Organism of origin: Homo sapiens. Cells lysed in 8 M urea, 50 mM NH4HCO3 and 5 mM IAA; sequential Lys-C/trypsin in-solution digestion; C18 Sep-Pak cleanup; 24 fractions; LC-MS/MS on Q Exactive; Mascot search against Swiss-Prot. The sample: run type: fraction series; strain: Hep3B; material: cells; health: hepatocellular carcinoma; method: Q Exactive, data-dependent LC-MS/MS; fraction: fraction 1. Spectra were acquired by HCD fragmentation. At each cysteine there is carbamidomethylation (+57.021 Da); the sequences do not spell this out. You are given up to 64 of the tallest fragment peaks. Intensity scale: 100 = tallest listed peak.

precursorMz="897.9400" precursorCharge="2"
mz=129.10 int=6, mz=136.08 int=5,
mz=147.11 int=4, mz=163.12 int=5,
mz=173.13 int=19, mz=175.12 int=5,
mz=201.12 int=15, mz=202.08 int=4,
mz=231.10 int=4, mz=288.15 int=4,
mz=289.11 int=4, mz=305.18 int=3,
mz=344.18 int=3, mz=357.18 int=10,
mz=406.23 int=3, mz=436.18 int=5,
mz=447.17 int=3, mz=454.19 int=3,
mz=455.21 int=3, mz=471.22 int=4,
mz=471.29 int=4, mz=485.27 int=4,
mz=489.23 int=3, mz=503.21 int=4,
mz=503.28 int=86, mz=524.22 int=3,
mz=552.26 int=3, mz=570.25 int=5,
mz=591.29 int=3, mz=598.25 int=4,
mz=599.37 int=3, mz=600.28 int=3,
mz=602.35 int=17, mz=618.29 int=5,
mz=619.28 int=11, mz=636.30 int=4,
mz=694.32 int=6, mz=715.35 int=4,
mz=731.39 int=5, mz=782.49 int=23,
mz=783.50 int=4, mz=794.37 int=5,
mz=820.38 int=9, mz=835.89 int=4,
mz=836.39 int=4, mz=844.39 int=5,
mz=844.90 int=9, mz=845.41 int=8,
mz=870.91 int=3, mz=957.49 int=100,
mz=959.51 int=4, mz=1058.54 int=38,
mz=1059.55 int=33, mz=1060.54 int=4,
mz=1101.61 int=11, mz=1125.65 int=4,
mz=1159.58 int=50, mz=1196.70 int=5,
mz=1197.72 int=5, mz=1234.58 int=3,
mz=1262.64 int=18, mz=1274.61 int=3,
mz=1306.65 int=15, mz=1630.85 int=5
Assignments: y1 +K 147.11; y3 +GT 305.18; y4 +T 406.23; y5 +P 503.28; y6 +V 602.35; y7 +E 731.39; y9 +PE 957.49; y10 +T 1058.54; y11 +T 1159.58; y12 +F 1306.65; b2 +SL 201.12; b3 +S 288.15; b5 +SN 489.23; b6 +F 636.30; y1-H2O 129.10; y5-H2O 485.27; b4-H2O 357.18; b5-H2O 471.22; b6-H2O 618.29; b6-NH3 619.28; b8-H2O 820.38; a2 173.13; int(SN) 202.08; int(SSN) 289.11; int(SSNF) 436.18; int(PEEV) 455.21
Best hit: SLSSNFTTPEEVPTGTK
Confidence: 99%
Chemical formula: C77H123N19O30
Explained intensity: 65%
Bonds covered: 12 of 16
Taxon: Homo sapiens
Neutral mass: 1793.865 Da